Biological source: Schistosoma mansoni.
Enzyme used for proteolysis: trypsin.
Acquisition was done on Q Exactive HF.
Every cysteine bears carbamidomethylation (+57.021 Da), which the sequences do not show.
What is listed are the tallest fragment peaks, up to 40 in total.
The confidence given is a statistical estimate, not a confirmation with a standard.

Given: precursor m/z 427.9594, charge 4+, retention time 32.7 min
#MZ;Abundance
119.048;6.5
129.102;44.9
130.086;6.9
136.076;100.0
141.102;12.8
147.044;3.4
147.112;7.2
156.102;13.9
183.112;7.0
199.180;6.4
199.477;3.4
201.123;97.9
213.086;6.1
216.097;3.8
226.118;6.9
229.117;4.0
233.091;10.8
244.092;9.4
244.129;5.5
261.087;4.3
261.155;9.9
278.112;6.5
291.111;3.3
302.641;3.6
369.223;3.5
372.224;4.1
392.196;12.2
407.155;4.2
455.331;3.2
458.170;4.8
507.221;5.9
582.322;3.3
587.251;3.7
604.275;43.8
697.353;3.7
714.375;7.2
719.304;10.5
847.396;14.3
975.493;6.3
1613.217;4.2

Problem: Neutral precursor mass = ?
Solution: 1707.808 Da = 4 × (m/z − 1.00728).

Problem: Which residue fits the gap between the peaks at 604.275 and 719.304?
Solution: The separation is 115.029, consistent with aspartate (D) at residue mass 115.027.

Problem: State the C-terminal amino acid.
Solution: Lysine (K)

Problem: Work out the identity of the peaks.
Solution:
y1	147.112
y2	261.155
y3	392.196
y4	507.221
y5	604.275
y5(2+)	302.641
y6	719.304
y7	847.396
y8	975.493
b2	229.117
y1-H2O	129.102
y1-NH3	130.086
y2-NH3	244.129
y5-NH3	587.251
a2	201.123
int(DP)	213.086
int(NE-CO)	216.097
int(NE)	244.092
int(YN)	278.112
int(KKD)	372.224
int(YNE)	407.155
int(PDMN)	458.170
Y immonium	136.076

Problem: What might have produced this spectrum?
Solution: DIYNEVKKDPDMNK
Reliability: 99%